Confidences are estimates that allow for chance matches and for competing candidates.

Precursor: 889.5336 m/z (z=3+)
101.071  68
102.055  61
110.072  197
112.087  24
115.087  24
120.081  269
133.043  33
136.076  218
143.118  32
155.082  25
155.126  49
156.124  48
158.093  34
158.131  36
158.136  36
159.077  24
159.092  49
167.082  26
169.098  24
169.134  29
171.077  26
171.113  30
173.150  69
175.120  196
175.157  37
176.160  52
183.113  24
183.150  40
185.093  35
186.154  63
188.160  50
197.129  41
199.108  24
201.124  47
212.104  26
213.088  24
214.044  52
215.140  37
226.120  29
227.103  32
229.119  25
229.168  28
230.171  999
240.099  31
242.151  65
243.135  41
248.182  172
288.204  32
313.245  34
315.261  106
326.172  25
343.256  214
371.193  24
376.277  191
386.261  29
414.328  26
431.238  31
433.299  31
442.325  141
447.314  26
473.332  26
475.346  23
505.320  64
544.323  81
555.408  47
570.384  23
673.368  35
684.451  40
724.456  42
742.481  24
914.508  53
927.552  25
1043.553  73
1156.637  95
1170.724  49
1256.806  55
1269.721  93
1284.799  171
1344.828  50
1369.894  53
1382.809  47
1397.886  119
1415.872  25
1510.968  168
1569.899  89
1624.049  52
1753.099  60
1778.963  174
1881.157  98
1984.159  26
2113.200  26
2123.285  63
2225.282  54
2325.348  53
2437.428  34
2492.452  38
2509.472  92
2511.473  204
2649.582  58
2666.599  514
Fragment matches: 175.12 (y1), 431.24 (y3), 544.32 (y4), 673.37 (y5), 914.51 (y7), 1043.55 (y8), 1156.64 (y9), 1269.72 (y10), 1382.81 (y11), 2225.28 (y16), 343.26 (b1), 442.33 (b2), 555.41 (b3), 684.45 (b4), 1284.80 (b7), 1397.89 (b8), 1510.97 (b9), 1624.05 (b10), 1753.10 (b11), 1881.16 (b12), 2123.29 (b14), 158.09 (y1-NH3), 315.26 (a1), 414.33 (a2), 1256.81 (a7), 1369.89 (a8), 2666.60 (precursor), 371.19 (LEQ internal), 101.07 (imm Q), 102.06 (imm E), 112.09 (imm R-NH3), 230.17 (intact tag)
Proposed peptide: (tmt)-LVLEENK(tmt)LLLEQLEIQQR (0.99)
Formula: C114[13C]8H210N28[15N]2O35 | Calculated monoisotopic mass: 2665.5784 Da | Share of listed intensity explained: 51% | Bond coverage: 14 of 17 | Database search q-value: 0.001 | From protein: Centrosomal protein of 89 kDa (CEP89, Q96ST8)

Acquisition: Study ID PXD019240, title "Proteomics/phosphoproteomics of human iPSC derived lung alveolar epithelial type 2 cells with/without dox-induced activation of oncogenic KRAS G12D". Sample: Homo sapiens. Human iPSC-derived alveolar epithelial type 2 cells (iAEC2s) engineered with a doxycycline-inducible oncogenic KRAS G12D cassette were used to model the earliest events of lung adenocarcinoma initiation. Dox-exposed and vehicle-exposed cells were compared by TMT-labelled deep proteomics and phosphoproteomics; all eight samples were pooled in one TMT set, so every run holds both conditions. Conditions of this sample: strain: iPSC line with NKX2-1 GFP and SFTPC tdTomato reporters; material: iPSC-derived alveolar epithelial type 2 cells; genotype: doxycycline-inducible KRAS G12D in AAVS1; extract: whole proteome; tmt mix: doxycycline vs vehicle. The digesting enzyme was trypsin. Instrument: Q Exactive HF-X. Fragments with a clear isotope pattern were recalculated as singly charged ions.